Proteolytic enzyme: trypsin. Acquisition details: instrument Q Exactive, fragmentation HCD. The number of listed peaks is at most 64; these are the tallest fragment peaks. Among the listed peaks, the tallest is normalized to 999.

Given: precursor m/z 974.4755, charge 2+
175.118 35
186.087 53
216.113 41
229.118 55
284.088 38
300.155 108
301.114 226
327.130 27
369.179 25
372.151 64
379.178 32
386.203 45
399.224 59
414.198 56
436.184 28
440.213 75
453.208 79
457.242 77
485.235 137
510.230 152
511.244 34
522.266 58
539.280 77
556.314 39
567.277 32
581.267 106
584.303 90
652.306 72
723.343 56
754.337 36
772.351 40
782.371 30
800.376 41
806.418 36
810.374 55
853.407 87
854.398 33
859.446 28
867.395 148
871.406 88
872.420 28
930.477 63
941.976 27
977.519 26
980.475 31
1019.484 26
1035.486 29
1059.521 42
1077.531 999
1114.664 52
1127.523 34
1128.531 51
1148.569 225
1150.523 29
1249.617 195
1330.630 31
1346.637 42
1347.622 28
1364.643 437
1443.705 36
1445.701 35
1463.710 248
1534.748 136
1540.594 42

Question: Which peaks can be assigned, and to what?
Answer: 453.208 is y4; 510.230 is y5 +G; 581.267 is y6 +A; 652.306 is y7 +A; 723.343 is y8 +A; 810.374 is y9 +S; 867.395 is y10 +G; 980.475 is y11 +I; 1077.531 is y12 +P; 1148.569 is y13 +A; 1249.617 is y14 +T; 1364.643 is y15 +D; 1463.710 is y16 +V; 1534.748 is y17 +A; 186.087 is b2 +GQ; 301.114 is b3 +D; 414.198 is b4 +L; 485.235 is b5 +A; 584.303 is b6 +V; 800.376 is b8 +DT; 1059.521 is y12-H2O; 1346.637 is y15-H2O; 1445.701 is y16-H2O; 284.088 is b3-NH3; 567.277 is b6-NH3; 782.371 is b8-H2O; 853.407 is b9-H2O; 386.203 is a4; 457.242 is a5; 229.118 is internal DL; 300.155 is internal DLA; 399.224 is internal DLAV

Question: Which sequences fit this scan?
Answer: GQDLAVDTAPIGSAAAGPHAE
Match confidence: firm
Lower-ranked matches: none in contention

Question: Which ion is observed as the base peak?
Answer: m/z 1077.531 = y12; the last 12 residues (PIGSAAAGPHAE), charge 1+.

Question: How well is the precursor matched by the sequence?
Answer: The calculated m/z comes out at 974.4740, for an error of +1.6 ppm.

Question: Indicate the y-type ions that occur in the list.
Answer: y4, y5, y6, y7, y8, y9, y10, y11, y12, y13, y14, y15, y16 and y17.